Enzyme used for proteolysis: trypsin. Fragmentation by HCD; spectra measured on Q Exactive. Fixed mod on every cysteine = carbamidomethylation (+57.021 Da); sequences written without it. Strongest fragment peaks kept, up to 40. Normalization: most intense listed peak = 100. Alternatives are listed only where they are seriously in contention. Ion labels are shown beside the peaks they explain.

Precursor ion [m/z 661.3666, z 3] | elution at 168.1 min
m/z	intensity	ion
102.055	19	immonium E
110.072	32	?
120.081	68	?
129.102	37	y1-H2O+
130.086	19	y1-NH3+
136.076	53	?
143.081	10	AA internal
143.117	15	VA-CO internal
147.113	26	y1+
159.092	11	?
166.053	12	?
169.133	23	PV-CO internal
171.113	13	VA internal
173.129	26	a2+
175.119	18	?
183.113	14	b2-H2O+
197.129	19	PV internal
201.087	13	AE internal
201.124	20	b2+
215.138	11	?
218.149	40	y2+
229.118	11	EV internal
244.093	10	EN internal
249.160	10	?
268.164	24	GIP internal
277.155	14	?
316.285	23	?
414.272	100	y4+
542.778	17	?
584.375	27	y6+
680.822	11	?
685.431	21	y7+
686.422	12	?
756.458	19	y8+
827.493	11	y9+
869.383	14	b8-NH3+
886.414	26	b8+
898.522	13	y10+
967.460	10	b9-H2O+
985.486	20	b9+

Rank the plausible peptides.
  VTENEIAEVVAAATGIPVAK (secure, 99%)

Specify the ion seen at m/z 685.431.
Assignment for m/z 685.431: y7+, i.e. the last 7 residues (TGIPVAK), charge 1+.

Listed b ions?
b2, b8 and b9.